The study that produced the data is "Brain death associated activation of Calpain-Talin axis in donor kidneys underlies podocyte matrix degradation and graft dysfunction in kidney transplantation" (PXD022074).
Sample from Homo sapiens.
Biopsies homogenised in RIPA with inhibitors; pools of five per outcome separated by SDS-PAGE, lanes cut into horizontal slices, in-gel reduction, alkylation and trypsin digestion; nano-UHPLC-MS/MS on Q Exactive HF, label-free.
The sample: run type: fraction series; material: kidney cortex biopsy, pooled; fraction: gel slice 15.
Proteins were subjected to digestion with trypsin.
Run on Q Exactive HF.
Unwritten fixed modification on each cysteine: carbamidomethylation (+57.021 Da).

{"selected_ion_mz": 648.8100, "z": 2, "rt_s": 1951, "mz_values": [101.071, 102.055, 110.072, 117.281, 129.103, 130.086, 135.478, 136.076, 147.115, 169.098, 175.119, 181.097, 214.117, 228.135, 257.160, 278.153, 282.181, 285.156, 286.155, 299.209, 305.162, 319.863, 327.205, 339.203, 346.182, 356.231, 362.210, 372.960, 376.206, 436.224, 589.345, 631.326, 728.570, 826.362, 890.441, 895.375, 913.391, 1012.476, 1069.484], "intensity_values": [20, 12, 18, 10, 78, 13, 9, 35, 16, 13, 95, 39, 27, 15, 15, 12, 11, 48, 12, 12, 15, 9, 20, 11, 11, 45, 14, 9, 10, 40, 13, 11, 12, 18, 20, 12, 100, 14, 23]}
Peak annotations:
- 147.115: y1 +K
- 278.153: y2 +M
- 436.224: y4 +GT
- 826.362: y8
- 913.391: y9 +S
- 1012.476: y10 +V
- 1069.484: y11 +G
- 228.135: b3 +GGL
- 285.156: b4 +G
- 129.103: y1-H2O
- 130.086: y1-NH3
- 895.375: y9-H2O
- 257.160: a4
- 327.205: internal-GLGV
Putative peptide: GGLGVSSSTDGTMK, 99%
Formula: C51H89N15O22S
Mass error: +2.1 ppm
Bonds covered: 7 of 13
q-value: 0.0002
From protein: Proteasomal ATPase-associated factor 1 (PAAF1, Q9BRP4)
Position in protein: 104-117
Order not shown by the fragments: G1-L3, S7-D10, G11-T12